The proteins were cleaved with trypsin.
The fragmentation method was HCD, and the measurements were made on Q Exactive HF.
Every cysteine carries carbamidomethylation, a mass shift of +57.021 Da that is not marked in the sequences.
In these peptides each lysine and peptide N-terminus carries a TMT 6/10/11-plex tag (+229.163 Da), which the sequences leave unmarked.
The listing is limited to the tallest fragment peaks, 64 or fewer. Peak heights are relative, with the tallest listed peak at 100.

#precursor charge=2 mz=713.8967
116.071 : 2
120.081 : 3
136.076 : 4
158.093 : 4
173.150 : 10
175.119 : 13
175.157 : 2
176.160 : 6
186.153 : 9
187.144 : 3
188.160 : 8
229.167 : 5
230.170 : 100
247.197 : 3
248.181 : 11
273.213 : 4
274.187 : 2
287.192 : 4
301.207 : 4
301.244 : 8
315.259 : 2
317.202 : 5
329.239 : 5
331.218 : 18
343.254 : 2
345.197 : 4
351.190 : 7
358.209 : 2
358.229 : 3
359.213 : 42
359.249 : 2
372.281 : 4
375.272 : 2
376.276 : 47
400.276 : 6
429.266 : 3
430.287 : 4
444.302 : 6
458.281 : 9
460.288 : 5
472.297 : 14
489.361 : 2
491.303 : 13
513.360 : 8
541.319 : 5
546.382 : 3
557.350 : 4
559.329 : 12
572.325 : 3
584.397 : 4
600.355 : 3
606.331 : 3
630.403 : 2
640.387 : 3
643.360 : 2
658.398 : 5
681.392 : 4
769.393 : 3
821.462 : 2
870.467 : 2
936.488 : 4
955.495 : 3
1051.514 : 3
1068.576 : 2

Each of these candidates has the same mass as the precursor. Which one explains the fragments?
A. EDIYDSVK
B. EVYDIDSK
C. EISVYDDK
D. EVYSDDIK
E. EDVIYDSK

Candidate C. b and y ions matched in the spectrum: 4 for A, 5 for B, 13 for C, 6 for D and 4 for E.

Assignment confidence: very strong
Identified fragments: 136.076: Y immonium | 230.170: intact tag | 331.218: a1+ | 359.213: b1+ | 359.249: y1-NH3+ | 376.276: y1+ | 444.302: a2+ | 472.297: b2+ | 491.303: y2+ | 541.319: b3-H2O+ | 559.329: b3+ | 606.331: y3+ | 630.403: a4+ | 640.387: b4-H2O+ | 658.398: b4+ | 769.393: y4+ | 821.462: b5+ | 936.488: b6+ | 955.495: y6+ | 1051.514: b7+ | 1068.576: y7+